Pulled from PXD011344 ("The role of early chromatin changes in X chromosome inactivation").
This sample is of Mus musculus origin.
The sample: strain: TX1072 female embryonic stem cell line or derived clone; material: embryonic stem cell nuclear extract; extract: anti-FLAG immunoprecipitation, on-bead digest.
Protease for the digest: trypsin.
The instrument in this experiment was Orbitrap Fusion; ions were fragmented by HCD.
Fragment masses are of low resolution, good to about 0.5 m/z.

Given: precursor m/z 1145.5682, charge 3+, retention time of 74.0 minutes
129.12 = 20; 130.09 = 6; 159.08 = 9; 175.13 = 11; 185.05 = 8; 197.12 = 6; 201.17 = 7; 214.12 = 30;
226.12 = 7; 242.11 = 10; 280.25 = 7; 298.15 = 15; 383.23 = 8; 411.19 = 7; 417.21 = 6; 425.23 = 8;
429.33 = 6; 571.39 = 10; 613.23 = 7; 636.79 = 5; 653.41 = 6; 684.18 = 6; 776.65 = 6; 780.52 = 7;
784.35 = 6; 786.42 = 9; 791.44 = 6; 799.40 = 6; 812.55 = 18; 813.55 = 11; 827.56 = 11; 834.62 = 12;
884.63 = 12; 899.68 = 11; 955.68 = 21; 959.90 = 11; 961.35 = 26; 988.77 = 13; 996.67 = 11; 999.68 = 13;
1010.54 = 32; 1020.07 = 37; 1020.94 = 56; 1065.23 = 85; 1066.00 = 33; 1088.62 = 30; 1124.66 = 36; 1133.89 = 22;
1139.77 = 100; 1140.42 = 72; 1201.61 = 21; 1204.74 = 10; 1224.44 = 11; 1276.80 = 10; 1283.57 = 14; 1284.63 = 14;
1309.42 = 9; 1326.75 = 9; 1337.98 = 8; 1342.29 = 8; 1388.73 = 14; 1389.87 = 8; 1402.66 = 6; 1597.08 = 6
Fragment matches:
* 175.13 = y1
* 226.12 = b2-NH3
* 425.23 = y3
* 653.41 = y5
* 827.56 = y14^2+
* 834.62 = b15^2+
* 884.63 = y15^2+
* 955.68 = b17^2+
* 996.67 = y8
* 1010.54 = b9-NH3
* 1020.07 = b18^2+
* 1065.23 = y28^3+
* 1124.66 = b10
* 1139.77 = precursor-H2O^3+
* 1204.74 = y21^2+
* 1283.57 = y11
* 1284.63 = y11 iso1
* 1342.29 = b24^2+
* 1388.73 = y24^2+
* 1597.08 = y28^2+
Shortlist:
1. Q(+0.98)IPFGDVRLPPPADYNKEITEGDEVEVYSR, probability 0.45
2. something unlisted, probability 0.55
Precursor neutral mass: 3433.683 Da